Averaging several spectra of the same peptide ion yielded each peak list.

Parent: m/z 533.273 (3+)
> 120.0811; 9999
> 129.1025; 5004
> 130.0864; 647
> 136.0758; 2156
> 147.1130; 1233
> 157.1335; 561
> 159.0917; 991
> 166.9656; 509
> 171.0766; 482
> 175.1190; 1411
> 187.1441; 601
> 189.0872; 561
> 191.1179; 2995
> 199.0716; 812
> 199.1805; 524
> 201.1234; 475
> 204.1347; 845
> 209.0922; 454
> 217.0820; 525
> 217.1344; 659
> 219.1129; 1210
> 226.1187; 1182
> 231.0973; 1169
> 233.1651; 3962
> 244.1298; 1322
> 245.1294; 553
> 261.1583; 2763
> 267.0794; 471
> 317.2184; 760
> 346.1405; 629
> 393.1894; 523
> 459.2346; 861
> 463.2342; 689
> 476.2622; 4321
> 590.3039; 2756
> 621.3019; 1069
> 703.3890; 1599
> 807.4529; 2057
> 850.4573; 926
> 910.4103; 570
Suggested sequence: IFLADKNDFAAMNK
Confidence in the match: 0.90
Mods: none
Monoisotopic mass: 1596.7970 Da
Matched intensity: 44%
Bonds covered: 4 of 13
Protein match: RutC family protein YoaB (yoaB, P0AEB7)
Taxon: Escherichia coli
Identified fragments:
F immonium: 120.0811
y1-H2O: 129.1025
y1-NH3: 130.0864
y1: 147.1130
a2: 233.1651
y2-NH3: 244.1298
y2-NH3 iso1: 245.1294
b2: 261.1583
y4: 463.2342
y8: 910.4103

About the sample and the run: The sample was taken from Escherichia coli. Precursor fragmentation: HCD.